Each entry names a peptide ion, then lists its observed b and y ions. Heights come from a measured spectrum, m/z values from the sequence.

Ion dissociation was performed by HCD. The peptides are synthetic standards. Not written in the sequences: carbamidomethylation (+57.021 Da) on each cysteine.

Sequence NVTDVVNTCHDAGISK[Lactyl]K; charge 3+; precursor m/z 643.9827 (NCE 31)
- 147.113 288 "y(1)"
- 214.119 999 "b(2)"
- 315.166 161 "b(3)"
- 338.205 2 "y(6)^2"
- 347.229 242 "y(2)"
- 430.193 121 "b(4)"
- 434.261 495 "y(3)"
- 464.248 40 "y(8)^2"
- 529.262 82 "b(5)"
- 547.345 50 "y(4)"
- 604.366 154 "y(5)"
- 628.330 15 "b(6)"
- 675.404 272 "y(6)"
- 742.373 57 "b(7)"
- 748.844 3 "b(14)^2"
- 790.430 216 "y(7)"
- 792.360 4 "b(15)^2"
- 858.915 8 "y(15)^2"
- 892.418 50 "b(16)^2"
- 927.489 215 "y(8)"
- 1003.451 1 "b(9)"
- 1255.537 1 "b(11)"
- 1326.574 15 "b(12)"
- 1383.596 2 "b(13)"

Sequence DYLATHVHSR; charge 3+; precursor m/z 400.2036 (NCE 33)
- 175.119 365 "y(1)"
- 200.109 31 "y(3)^2"
- 249.643 29 "y(4)^2"
- 262.151 202 "y(2)"
- 279.098 157 "b(2)"
- 318.172 711 "y(5)^2"
- 368.696 351 "y(6)^2"
- 399.210 839 "y(3)"
- 404.215 305 "y(7)^2"
- 460.757 149 "y(8)^2"
- 498.278 999 "y(4)"
- 635.337 401 "y(5)"
- 736.385 269 "y(6)"
- 807.422 131 "y(7)"

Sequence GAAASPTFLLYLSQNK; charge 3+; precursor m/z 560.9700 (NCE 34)
- 129.066 345 "b(2)"
- 136.074 664 "immonium Y"
- 147.113 94 "y(1)"
- 200.103 397 "b(3)"
- 261.156 429 "y(2)"
- 271.140 88 "b(4)"
- 295.169 22 "y(5)^2"
- 358.172 92 "b(5)"
- 376.701 24 "y(6)^2"
- 389.214 135 "y(3)"
- 476.246 999 "y(4)"
- 556.273 34 "b(7)"
- 589.330 653 "y(5)"
- 662.369 30 "y(11)^2"
- 703.341 209 "b(8)"
- 752.394 859 "y(6)"
- 816.425 78 "b(9)"
- 865.478 432 "y(7)"
- 978.562 161 "y(8)"
- 1125.630 124 "y(9)"
- 1226.678 67 "y(10)"

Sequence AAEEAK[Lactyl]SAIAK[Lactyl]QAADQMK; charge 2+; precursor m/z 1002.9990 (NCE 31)
- 143.081 214 "b(2)"
- 147.113 302 "y(1)"
- 272.124 208 "b(3)"
- 278.153 70 "y(2)"
- 401.167 319 "b(4)"
- 406.212 226 "y(3)"
- 472.204 470 "b(5)"
- 521.239 218 "y(4)"
- 531.766 29 "y(9)^2"
- 592.276 434 "y(5)"
- 663.313 535 "y(6)"
- 672.320 232 "b(6)"
- 759.352 200 "b(7)"
- 767.401 91 "y(13)^2"
- 791.372 263 "y(7)"
- 830.389 285 "b(8)"
- 864.426 85 "b(16)^2"
- 931.962 30 "y(16)^2"
- 943.473 131 "b(9)"
- 967.480 101 "y(17)^2"
- 991.488 519 "y(8)"
- 1014.510 63 "b(10)"
- 1062.525 999 "y(9)"
- 1175.609 649 "y(10)"
- 1214.626 12 "b(11)"
- 1246.646 403 "y(11)"
- 1333.678 865 "y(12)"
- 1342.685 58 "b(12)"
- 1533.794 180 "y(13)"
- 1604.831 122 "y(14)"
- 1733.874 16 "y(15)"

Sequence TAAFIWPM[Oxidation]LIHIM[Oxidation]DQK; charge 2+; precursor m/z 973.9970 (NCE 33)
- 147.113 183 "y(1)"
- 173.092 442 "b(2)"
- 244.129 999 "b(3)"
- 275.171 125 "y(2)"
- 390.198 71 "y(3)"
- 391.198 624 "b(4)"
- 504.282 148 "b(5)"
- 537.234 121 "y(4)"
- 629.320 117 "y(10)^2"
- 690.361 109 "b(6)"
- 722.360 65 "y(11)^2"
- 787.377 327 "y(6)"
- 1047.533 58 "b(9)"
- 1257.633 308 "y(10)"
- 1443.712 112 "y(11)"

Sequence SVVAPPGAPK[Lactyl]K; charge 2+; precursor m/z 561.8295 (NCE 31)
- 147.113 271 "y(1)"
- 187.108 661 "b(2)"
- 286.176 598 "b(3)"
- 335.200 56 "y(6)^2"
- 347.229 12 "y(2)"
- 357.213 120 "b(4)"
- 383.727 730 "y(7)^2"
- 419.245 40 "y(8)^2"
- 444.282 240 "y(3)"
- 454.266 6 "b(5)"
- 488.777 3 "b(10)^2"
- 515.319 52 "y(4)"
- 551.319 3 "b(6)"
- 572.340 97 "y(5)"
- 669.393 286 "y(6)"
- 679.377 7 "b(8)"
- 766.446 999 "y(7)"
- 837.483 192 "y(8)"
- 936.551 108 "y(9)"

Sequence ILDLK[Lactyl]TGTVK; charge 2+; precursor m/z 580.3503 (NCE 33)
- 147.113 162 "y(1)"
- 227.175 225 "b(2)"
- 246.181 48 "y(2)"
- 342.202 196 "b(3)"
- 347.229 47 "y(3)"
- 404.250 105 "y(4)"
- 409.753 32 "y(7)^2"
- 505.298 238 "y(5)"
- 705.414 290 "y(6)"
- 818.498 221 "y(7)"
- 933.525 999 "y(8)"
- 1046.609 294 "y(9)"

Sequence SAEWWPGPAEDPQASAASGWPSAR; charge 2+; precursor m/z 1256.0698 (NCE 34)
- 159.076 102 "b(2)"
- 175.119 69 "y(1)"
- 288.119 238 "b(3)"
- 333.188 26 "y(3)"
- 430.241 315 "y(4)"
- 474.198 161 "b(4)"
- 616.320 39 "y(5)"
- 660.278 74 "b(5)"
- 673.342 98 "y(6)"
- 760.374 80 "y(7)"
- 831.411 82 "y(8)"
- 849.398 30 "y(17)^2"
- 902.448 92 "y(9)"
- 926.435 244 "y(19)^2"
- 989.480 141 "y(10)"
- 1019.474 50 "y(20)^2"
- 1060.517 97 "y(11)"
- 1188.576 43 "y(12)"
- 1285.628 999 "y(13)"
- 1400.655 131 "y(14)"
- 1529.698 44 "y(15)"
- 1697.788 68 "y(17)"
- 1754.809 49 "y(18)"
- 1851.862 285 "y(19)"

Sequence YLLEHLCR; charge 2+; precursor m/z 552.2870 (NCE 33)
- 175.119 202 "y(1)"
- 277.155 458 "b(2)"
- 293.150 279 "y(4)^2"
- 335.150 130 "y(2)"
- 357.671 81 "y(5)^2"
- 390.239 48 "b(3)"
- 414.213 293 "y(6)^2"
- 448.234 237 "y(3)"
- 470.755 185 "y(7)^2"
- 585.293 585 "y(4)"
- 656.340 28 "b(5)"
- 714.335 663 "y(5)"
- 769.424 17 "b(6)"
- 827.419 999 "y(6)"
- 940.503 155 "y(7)"

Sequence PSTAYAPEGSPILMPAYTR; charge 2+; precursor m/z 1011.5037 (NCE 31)
- 175.119 66 "y(1)"
- 185.092 86 "b(2)"
- 276.167 35 "y(2)"
- 286.140 149 "b(3)"
- 357.177 254 "b(4)"
- 439.230 11 "y(3)"
- 520.240 214 "b(5)"
- 531.294 27 "y(9)^2"
- 591.277 269 "b(6)"
- 607.320 351 "y(5)"
- 667.842 6 "y(12)^2"
- 688.330 22 "b(7)"
- 716.369 93 "y(13)^2"
- 738.360 87 "y(6)"
- 751.887 61 "y(14)^2"
- 817.373 19 "b(8)"
- 851.444 48 "y(7)"
- 874.394 1 "b(9)"
- 961.426 38 "b(10)"
- 964.528 7 "y(8)"
- 1058.479 6 "b(11)"
- 1061.581 187 "y(9)"
- 1148.613 32 "y(10)"
- 1171.563 1 "b(12)"
- 1205.635 77 "y(11)"
- 1284.647 19 "b(13)"
- 1334.677 17 "y(12)"
- 1431.730 999 "y(13)"
- 1502.767 249 "y(14)"
- 1665.830 62 "y(15)"
- 1736.868 11 "y(16)"
- 1837.915 8 "y(17)"
- 1847.888 1 "b(18)"
- 1924.947 1 "y(18)"

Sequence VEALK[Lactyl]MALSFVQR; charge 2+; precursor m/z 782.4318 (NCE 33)
- 175.119 223 "y(1)"
- 229.118 450 "b(2)"
- 300.155 440 "b(3)"
- 303.178 58 "y(2)"
- 402.246 62 "y(3)"
- 413.239 41 "b(4)"
- 549.314 86 "y(4)"
- 613.356 24 "b(5)"
- 636.346 316 "y(5)"
- 749.430 250 "y(6)"
- 820.468 555 "y(7)"
- 951.508 999 "y(8)"
- 1151.624 571 "y(9)"
- 1264.708 157 "y(10)"
- 1335.745 168 "y(11)"
- 1464.788 23 "y(12)"